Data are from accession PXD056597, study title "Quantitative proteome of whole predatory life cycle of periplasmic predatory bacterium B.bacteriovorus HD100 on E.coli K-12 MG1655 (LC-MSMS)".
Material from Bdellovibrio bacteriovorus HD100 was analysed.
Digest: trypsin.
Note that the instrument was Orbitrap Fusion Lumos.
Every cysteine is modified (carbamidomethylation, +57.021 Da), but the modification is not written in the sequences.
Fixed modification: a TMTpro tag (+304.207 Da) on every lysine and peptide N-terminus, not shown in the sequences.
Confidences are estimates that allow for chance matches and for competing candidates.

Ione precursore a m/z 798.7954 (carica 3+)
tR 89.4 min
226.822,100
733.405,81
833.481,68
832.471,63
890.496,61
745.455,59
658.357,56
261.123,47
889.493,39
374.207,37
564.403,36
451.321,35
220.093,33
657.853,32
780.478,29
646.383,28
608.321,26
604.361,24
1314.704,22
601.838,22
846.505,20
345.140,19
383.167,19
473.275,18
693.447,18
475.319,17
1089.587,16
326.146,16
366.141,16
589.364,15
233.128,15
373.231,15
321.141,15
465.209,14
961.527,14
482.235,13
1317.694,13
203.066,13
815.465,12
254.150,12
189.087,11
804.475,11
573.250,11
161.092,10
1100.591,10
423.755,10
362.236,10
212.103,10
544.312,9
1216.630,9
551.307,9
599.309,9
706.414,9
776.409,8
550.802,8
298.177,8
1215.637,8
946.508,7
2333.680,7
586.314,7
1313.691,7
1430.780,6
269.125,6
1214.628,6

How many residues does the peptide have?
The peptide has 17 residues.

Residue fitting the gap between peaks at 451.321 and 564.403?
The match is leucine or isoleucine (L/I): gap 113.082, residue mass 113.084.

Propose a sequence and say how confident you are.
NGLGVTDQIDLALSEIK
How sure: almost certain
Alternative assignments: -

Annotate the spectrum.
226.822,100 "?"
733.405,81 "?"
833.481,68 "?"
832.471,63 "?"
890.496,61 "?"
745.455,59 "b5"
658.357,56 "?"
261.123,47 "?"
889.493,39 "?"
374.207,37 "?"
564.403,36 "y2"
451.321,35 "y1"
220.093,33 "?"
657.853,32 "?"
780.478,29 "y4"
646.383,28 "b4"
608.321,26 "?"
604.361,24 "?"
1314.704,22 "?"
601.838,22 "?"
846.505,20 "b6"
345.140,19 "internal TDQ"
383.167,19 "?"
473.275,18 "?"
693.447,18 "y3"
475.319,17 "?"
1089.587,16 "b8"
326.146,16 "?"
366.141,16 "?"
589.364,15 "b3"
233.128,15 "?"
373.231,15 "?"
321.141,15 "?"
465.209,14 "?"
961.527,14 "b7"
482.235,13 "?"
1317.694,13 "b10"
203.066,13 "?"
815.465,12 "?"
254.150,12 "?"
189.087,11 "?"
804.475,11 "?"
573.250,11 "?"
161.092,10 "?"
1100.591,10 "?"
423.755,10 "?"
362.236,10 "?"
212.103,10 "?"
544.312,9 "?"
1216.630,9 "?"
551.307,9 "?"
599.309,9 "?"
706.414,9 "?"
776.409,8 "?"
550.802,8 "?"
298.177,8 "?"
1215.637,8 "?"
946.508,7 "?"
2333.680,7 "?"
586.314,7 "?"
1313.691,7 "?"
1430.780,6 "b11"
269.125,6 "?"
1214.628,6 "?"

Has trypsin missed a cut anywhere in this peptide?
None present.

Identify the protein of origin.
HutD-family protein (Bd2277, Q6MKV0), residues 29 to 45.

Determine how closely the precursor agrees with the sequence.
Theoretical m/z = 798.7960, thus error = -0.8 ppm.

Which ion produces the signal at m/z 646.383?
m/z 646.383 is identified as b4, representing the first 4 residues (NGLG), charge 1+.